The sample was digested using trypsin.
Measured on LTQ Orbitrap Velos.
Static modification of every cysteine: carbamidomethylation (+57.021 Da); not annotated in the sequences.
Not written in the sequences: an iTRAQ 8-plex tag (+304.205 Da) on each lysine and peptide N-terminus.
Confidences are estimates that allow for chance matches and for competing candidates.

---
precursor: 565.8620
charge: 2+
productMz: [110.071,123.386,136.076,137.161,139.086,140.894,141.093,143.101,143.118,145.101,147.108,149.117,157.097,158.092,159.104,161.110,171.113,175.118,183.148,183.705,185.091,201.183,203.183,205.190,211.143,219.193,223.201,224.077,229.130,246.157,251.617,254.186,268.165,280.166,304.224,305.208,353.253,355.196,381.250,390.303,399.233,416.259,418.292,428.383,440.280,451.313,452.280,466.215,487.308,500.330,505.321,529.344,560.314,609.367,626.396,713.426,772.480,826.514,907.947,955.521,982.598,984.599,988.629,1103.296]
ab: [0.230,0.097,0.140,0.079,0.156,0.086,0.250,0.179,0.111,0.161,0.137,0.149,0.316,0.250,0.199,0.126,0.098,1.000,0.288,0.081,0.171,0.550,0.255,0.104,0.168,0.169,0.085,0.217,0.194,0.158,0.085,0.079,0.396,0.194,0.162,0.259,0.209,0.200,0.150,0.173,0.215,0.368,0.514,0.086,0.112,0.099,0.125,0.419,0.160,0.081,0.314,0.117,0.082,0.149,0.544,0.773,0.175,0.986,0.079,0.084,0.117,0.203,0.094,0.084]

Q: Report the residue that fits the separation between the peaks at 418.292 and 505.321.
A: A residue mass of 87.032, that of serine (S), matches the observed gap of 87.029.

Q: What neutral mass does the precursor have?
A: The m/z less the proton mass (1.00728), all multiplied by 2, is 1129.709 Da.

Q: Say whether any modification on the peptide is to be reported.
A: No.

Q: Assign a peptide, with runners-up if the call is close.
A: ISPIGLAR
Assignment confidence: 99%

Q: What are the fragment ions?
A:
158.09  y1-NH3
175.12  y1
229.13  y2-NH3
246.16  y2
268.17  internal PIG
305.21  whole tag
355.20  internal SPIG
381.25  internal PIGL
390.30  a1
399.23  y4-NH3
416.26  y4
418.29  b1
487.31  b2-H2O
505.32  b2
529.34  y5
609.37  y6-NH3
626.40  y6
713.43  y7
772.48  b5

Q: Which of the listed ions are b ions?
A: b1, b2 and b5.

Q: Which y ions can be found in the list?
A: y1, y2, y4, y5, y6 and y7.

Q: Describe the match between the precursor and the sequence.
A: The calculated m/z is 565.8636, so the error is -2.8 ppm.

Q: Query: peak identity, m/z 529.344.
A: m/z 529.344 represents y5, namely the last 5 residues (IGLAR), charge 1+.